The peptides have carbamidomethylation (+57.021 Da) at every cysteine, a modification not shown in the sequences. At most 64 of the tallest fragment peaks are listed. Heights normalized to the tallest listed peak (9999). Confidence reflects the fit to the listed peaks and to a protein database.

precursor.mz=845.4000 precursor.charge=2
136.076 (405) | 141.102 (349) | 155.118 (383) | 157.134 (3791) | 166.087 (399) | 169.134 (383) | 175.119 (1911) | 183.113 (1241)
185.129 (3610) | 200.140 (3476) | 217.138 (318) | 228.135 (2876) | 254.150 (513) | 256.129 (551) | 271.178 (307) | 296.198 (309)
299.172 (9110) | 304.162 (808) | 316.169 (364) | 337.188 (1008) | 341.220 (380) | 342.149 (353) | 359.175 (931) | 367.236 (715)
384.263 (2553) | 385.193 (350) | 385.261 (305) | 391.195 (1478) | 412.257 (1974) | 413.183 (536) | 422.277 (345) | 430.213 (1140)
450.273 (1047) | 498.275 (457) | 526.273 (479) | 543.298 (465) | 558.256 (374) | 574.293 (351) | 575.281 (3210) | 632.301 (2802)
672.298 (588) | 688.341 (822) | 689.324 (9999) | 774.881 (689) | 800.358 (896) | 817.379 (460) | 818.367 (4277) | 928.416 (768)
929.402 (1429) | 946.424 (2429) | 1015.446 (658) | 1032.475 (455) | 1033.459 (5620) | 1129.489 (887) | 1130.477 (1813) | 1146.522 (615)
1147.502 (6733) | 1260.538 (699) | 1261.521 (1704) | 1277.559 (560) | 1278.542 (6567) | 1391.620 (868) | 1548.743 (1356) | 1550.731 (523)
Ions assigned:
157.134 → a2
175.119 → y1
185.129 → b2
200.140 → internal LN-CO
228.135 → internal LN
271.178 → a3
299.172 → b3
304.162 → y2
341.220 → internal LNI
359.175 → internal NIM
384.263 → a4
391.195 → y3
412.257 → b4
526.273 → b5-NH3
543.298 → b5
558.256 → y5-NH3
575.281 → y5
632.301 → y6
672.298 → y7-NH3
689.324 → y7
800.358 → y8-H2O
818.367 → y8
928.416 → y9-H2O
929.402 → y9-NH3
946.424 → y9
1015.446 → y10-H2O
1033.459 → y10
1129.489 → y11-H2O
1130.477 → y11-NH3
1147.502 → y11
1260.538 → y12-H2O
1261.521 → y12-NH3
1278.542 → y12
1391.620 → y13
Best match: ALNIMNSQEGGPSSQ[Deamidated]R (very high)
Modified residues: deamidation on Q15
Monoisotopic mass: 1688.7788 Da
Bond coverage: 13 of 15
Protein's organism: Homo sapiens
Precursor neutral mass: 1688.785 Da
Order not shown by the fragments: A1-L2, P12-S13

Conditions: Sample from Homo sapiens. MS2 fragmentation method: HCD.